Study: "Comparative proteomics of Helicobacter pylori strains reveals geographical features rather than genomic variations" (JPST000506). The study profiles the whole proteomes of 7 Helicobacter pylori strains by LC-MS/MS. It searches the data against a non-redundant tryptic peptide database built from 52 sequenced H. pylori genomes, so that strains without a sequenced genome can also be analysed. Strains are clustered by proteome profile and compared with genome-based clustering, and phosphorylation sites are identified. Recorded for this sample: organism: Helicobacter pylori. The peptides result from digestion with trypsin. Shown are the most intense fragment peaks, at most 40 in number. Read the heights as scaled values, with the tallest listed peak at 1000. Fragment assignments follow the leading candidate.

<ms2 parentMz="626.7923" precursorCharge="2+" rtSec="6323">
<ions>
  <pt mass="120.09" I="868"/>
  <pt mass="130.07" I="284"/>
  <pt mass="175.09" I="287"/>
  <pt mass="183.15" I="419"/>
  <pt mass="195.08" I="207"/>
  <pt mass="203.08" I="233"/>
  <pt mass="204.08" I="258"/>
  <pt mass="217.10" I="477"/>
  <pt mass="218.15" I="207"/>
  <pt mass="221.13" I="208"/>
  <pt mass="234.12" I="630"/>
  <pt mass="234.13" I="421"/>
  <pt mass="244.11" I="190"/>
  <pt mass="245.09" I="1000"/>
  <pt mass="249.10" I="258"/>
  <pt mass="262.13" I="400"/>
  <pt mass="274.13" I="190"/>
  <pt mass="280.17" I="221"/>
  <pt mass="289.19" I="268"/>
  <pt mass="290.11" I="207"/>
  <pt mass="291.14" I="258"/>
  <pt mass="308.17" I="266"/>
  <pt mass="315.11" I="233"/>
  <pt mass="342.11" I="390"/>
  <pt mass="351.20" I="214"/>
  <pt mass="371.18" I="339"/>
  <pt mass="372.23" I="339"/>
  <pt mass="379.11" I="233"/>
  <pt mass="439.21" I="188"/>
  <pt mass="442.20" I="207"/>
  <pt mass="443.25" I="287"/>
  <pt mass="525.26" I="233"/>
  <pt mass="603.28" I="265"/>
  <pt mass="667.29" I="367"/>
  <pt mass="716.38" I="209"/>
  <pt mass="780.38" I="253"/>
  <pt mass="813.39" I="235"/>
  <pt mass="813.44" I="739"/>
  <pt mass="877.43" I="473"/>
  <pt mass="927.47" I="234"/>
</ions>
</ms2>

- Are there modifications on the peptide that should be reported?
  Yes, modified as follows: carbamidomethylation on C6 and oxidation on M8.

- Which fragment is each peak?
  218.15: y2
289.19: y3
667.29: y6
780.38: y7
877.43: y8
372.23: y4-CH4SO
716.38: y7-CH4SO
813.44: y8-CH4SO
244.11: b2-H2O
245.09: b2-NH3
234.12: a2
371.18: int. PLC[+57.0215]
379.11: int. C[+57.0215]AM[+15.9949]

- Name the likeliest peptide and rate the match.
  {"NFNPLC[+57.0215]AM[+15.9949]AAK": 0.95, "NFNPLC[+57.0215]AMASK": 0.05}